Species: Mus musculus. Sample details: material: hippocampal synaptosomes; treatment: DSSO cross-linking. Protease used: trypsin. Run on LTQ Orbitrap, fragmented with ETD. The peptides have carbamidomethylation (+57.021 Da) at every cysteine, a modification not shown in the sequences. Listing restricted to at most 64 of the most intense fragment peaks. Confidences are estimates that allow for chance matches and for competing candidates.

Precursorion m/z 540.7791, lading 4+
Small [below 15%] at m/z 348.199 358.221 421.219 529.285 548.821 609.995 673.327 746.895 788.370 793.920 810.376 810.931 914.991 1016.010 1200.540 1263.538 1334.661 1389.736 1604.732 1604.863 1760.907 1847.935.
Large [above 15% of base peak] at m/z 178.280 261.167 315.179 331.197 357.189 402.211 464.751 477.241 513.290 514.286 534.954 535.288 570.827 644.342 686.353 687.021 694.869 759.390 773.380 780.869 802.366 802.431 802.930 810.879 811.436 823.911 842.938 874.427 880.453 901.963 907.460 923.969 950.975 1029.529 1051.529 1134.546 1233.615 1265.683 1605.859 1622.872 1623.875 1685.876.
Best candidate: SRSERPPTVLM[Oxidation]TEELSSPK 99%
Modified residues: oxidation on M11
Elemental formula: C90H154N26O33S
Monoisotopic mass: 2159.0892 Da
Intensity explained: 52%
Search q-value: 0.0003
Species: Mus musculus
Measured neutral mass: 2159.087 Da
Order taken from the database: R5-P7, S17-P18
Peak annotations:
- 331.197: y3
- 315.179: z3
- 402.211: z4
- 644.342: z6
- 773.380: z7
- 874.427: z8
- 1134.546: z10
- 1233.615: z11
- 1334.661: z12
- 842.938: z15^2
- 907.460: z16^2
- 950.975: z17^2
- 686.353: z18^3
- 261.167: c2
- 348.199: c3
- 477.241: c4
- 464.751: c8^2
- 514.286: c9^2
- 570.827: c10^2
- 694.869: c12^2
- 759.390: c13^2
- 823.911: c14^2
- 880.453: c15^2
- 923.969: c16^2
- 1016.010: c18^2
- 1685.876: z15+H